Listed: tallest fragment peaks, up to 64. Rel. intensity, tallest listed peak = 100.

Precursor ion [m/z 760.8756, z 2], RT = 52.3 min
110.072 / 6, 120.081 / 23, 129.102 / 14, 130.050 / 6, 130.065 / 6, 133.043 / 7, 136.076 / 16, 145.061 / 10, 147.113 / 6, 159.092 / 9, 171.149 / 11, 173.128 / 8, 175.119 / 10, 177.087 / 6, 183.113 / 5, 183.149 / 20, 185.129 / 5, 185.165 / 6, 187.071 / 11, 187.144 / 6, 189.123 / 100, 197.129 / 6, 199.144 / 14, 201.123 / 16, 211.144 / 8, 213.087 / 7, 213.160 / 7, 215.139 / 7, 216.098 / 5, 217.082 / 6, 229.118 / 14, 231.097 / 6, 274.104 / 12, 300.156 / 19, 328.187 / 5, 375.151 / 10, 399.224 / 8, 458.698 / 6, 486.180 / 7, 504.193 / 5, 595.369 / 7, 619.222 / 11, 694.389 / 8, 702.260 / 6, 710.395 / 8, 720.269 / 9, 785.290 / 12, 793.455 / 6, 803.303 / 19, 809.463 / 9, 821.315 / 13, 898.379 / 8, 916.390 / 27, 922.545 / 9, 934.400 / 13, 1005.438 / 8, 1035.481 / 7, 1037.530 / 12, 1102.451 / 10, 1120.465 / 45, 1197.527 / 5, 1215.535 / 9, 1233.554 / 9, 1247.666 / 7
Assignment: SGETEDTTIADLVVA (confidence 99%)
PTMs: none
Chemical formula: C63H105N15O28
Monoisotopic mass: 1519.7253 Da
Share of listed intensity explained: 65%
Bond coverage: 12 of 14
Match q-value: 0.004
Measured neutral mass: 1519.737 Da
Termini: one end was not made by the enzyme
Explained peaks: 189.12: y2 | 145.06: b2 | 274.10: b3 | 375.15: b4 | 504.19: b5 | 619.22: b6 | 720.27: b7 | 821.32: b8 | 934.40: b9 | 1005.44: b10 | 1120.47: b11 | 1233.55: b12 | 486.18: b5-H2O | 702.26: b7-H2O | 803.30: b8-H2O | 916.39: b9-H2O | 1102.45: b11-H2O | 1215.54: b12-H2O | 171.15: int VV-CO | 185.13: int IA | 185.17: int LV-CO | 187.07: int GE | 187.14: int TI-CO | 197.13: int TI-H2O | 199.14: int VV | 201.12: int DL-CO | 213.09: int ET-H2O | 213.16: int LV | 215.14: int TI | 217.08: int DT | 229.12: int DL | 231.10: int ET | 300.16: int IAD | 328.19: int DLV | 399.22: int ADLV

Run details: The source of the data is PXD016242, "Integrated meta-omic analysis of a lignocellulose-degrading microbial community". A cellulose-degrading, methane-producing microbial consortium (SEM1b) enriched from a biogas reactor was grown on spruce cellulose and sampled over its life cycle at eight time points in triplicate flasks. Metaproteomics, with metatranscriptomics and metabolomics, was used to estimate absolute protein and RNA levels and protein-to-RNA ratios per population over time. Conditions of this sample: organism: SEM1b microbial consortium (Ruminiclostridium thermocellum, Coprothermobacter proteolyticus, Methanothermobacter thermautotrophicus and others); material: cells from culture; medium: spruce cellulose medium; time: 38 h. Proteolysis: trypsin. Fragmentation was carried out by HCD, with Q Exactive as the instrument.